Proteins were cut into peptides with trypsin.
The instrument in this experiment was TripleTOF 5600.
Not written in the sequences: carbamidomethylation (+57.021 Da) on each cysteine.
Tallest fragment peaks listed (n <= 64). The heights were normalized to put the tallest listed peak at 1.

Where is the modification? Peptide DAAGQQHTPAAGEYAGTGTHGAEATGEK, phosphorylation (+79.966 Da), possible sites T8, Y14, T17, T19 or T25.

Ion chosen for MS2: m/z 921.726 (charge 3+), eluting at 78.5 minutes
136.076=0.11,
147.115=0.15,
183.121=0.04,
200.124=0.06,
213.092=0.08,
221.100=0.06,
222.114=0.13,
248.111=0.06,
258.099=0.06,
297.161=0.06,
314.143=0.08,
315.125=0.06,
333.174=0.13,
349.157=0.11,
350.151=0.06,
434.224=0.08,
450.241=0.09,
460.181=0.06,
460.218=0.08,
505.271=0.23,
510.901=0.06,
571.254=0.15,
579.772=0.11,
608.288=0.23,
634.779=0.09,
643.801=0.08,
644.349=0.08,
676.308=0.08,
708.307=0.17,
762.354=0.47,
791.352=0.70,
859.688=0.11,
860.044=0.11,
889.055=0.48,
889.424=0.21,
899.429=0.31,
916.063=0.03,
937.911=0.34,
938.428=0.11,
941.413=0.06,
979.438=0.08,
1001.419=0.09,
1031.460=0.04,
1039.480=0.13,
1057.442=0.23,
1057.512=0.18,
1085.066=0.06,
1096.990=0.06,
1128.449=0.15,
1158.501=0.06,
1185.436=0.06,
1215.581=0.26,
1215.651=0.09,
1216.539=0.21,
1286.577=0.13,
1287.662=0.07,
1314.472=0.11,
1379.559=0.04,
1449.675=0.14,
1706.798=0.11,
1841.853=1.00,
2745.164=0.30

b11 at 1128.449 and y15 at 1449.675: consistent with T8, not with Y14. For y13++ at 608.288, b11 at 1128.449 and y13 at 1215.581, T8 gives a match and placement on T17 gives none. When tested against y13++ at 608.288, b11 at 1128.449 and y13 at 1215.581, the placement at T8 holds and the placement at T19 does not. The modification lies on T8, hence DAAGQQHT[Phospho]PAAGEYAGTGTHGAEATGEK.

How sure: 99%
Explained peaks:
immonium Y: 136.08
y1: 147.12
b4: 315.13
y3: 333.17
y4: 434.22
y5: 505.27
b6: 571.25
y12++: 579.77
y13++: 608.29
y14++: 643.80
b7: 708.31
y8: 762.35
b8-H3PO4: 791.35
parent-H3PO4+++: 889.06
y9: 899.43
parent-NH3+++: 916.06
y21-H3PO4++: 979.44
b20++: 1001.42
y11-H2O: 1039.48
b11: 1128.45
y13: 1215.58
b13-H3PO4: 1216.54
y14: 1286.58
y15: 1449.68